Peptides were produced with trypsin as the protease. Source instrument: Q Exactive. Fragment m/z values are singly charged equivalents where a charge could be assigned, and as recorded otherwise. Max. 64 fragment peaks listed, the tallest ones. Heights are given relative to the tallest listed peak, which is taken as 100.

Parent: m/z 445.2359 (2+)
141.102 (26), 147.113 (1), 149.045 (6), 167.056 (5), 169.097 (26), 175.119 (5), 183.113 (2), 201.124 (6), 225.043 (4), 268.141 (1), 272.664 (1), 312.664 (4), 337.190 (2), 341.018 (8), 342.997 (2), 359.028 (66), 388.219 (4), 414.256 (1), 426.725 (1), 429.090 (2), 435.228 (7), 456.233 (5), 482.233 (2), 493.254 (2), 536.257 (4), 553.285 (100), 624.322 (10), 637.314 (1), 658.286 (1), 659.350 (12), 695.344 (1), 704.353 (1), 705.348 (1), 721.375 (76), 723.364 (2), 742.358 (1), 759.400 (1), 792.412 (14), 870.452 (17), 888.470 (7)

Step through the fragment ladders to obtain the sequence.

Neutral mass 888.457 Da (precursor m/z 445.2359, 2+).

Stepping through the y ions from the C-terminus, beginning from water plus a proton (19.018):
y1 175.119: +156.101 = R
y? 456.233: +281.114 = a gap, not read here
y? 553.285: +97.052 = P
y? 624.322: +71.037 = A
y? 721.375: +97.053 = P
y? 792.412: +71.037 = A
Difference between MH+ and the last y ion: 97.05 = P

b ions in order from the N-terminus, measured from a proton (1.007):
b2 169.097: +168.090 = a gap consistent with A + P
b4 337.190: +168.093 = a gap consistent with A + P

Reading, N- to C-terminus: PAPAP{281.114}R (unresolved stretches are given as masses).

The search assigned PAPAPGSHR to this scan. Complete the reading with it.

GSH accounts for the 281.114 gap (calc. 281.112).
Total: 888.457 Da calculated, 888.457 Da from the precursor.

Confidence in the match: very strong, 99%
Marked peaks:
141.10	a2
169.10	b2
175.12	y1
268.14	y5-H2O++
312.66	y6++
337.19	b4
456.23	y4
536.26	y5-NH3
553.29	y5
624.32	y6
704.35	y7-NH3
721.38	y7
792.41	y8